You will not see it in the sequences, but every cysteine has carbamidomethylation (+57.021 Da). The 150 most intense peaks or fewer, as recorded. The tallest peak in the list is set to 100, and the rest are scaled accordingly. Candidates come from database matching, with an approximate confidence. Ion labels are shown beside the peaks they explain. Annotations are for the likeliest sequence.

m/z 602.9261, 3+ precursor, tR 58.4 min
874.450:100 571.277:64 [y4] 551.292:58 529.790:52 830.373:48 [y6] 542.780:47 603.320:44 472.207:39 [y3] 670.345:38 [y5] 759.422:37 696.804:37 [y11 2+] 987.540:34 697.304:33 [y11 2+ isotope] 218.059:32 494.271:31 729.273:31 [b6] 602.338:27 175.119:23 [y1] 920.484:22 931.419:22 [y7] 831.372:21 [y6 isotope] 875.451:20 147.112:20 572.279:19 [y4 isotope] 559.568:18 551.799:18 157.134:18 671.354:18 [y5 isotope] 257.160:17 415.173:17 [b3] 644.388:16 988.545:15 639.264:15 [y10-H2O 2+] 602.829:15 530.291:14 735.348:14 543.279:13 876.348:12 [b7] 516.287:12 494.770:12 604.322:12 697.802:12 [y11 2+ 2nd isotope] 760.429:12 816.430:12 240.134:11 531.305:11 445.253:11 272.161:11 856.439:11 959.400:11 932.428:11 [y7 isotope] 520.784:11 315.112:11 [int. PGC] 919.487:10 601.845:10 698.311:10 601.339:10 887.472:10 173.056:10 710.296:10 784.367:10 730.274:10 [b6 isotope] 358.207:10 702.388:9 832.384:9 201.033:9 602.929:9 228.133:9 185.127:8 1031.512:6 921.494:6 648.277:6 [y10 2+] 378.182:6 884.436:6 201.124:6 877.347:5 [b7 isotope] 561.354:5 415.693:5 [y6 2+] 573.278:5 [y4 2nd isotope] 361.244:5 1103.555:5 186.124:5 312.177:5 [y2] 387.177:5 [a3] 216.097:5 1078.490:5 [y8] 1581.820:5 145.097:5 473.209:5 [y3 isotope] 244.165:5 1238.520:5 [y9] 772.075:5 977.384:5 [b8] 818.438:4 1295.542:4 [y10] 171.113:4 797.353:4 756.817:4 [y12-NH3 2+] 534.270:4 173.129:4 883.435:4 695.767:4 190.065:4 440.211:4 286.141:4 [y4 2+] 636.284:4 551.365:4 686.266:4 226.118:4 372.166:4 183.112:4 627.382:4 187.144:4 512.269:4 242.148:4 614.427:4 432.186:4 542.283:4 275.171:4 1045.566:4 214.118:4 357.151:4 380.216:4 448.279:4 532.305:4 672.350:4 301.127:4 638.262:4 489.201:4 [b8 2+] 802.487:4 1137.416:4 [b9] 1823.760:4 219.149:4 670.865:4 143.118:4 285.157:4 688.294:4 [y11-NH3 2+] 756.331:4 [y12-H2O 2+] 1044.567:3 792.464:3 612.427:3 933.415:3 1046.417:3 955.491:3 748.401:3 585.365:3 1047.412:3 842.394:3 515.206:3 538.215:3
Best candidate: (carb)-AYHPGCFTCVVCHR - 0.99
PTMs: carbamylation on the N-terminus | Chemical formula: C76H111N25O21S3 | Monoisotopic mass: 1805.7548 Da | Precursor mass error: +0.9 ppm | Matched intensity: 31% | Source protein: Thyroid receptor-interacting protein 6 (TRIP6, Q15654) | Protein positions: 357-370

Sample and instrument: Organism of origin: Homo sapiens. Experimental condition: strain: NB4; material: cells; medium: RPMI-1640; method: label-free nanoLC-MS/MS, Q Exactive, Top10 HCD. The enzyme used for digestion was trypsin. Which fragmentation method? HCD.